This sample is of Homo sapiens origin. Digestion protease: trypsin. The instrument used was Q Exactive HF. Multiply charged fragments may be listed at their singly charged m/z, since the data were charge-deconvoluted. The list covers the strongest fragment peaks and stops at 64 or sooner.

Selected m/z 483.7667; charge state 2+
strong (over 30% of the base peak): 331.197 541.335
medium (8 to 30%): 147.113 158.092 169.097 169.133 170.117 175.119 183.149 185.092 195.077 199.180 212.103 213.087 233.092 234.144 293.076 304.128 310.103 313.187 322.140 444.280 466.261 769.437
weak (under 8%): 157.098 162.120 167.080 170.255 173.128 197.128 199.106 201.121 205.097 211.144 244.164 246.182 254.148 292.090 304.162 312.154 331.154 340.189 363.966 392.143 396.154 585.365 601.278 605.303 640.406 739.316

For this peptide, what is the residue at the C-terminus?
Lysine (K)

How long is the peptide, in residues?
The peptide has 9 residues.

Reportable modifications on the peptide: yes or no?
No modifications to list.

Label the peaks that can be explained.
147.113 [y1 +K], 234.144 [y2 +S], 331.197 [y3 +P], 444.280 [y4 +L], 541.335 [y5 +P], 640.406 [y6 +V], 212.103 [b2 +NP], 313.187 [y3-H2O], 195.077 [b2-NH3], 310.103 [b3-NH3], 312.154 [PDV internal]

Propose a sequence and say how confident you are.
NPDVPLPSK
Confidence in the match: very high

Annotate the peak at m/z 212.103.
The identity of the m/z 212.103 peak is b2: the first 2 residues (NP), charge 1+.

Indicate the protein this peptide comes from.
Protein capicua homolog (CIC, Q96RK0), residues 815 to 823.

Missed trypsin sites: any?
None were missed.

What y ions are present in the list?
y1, y2, y3, y4, y5 and y6.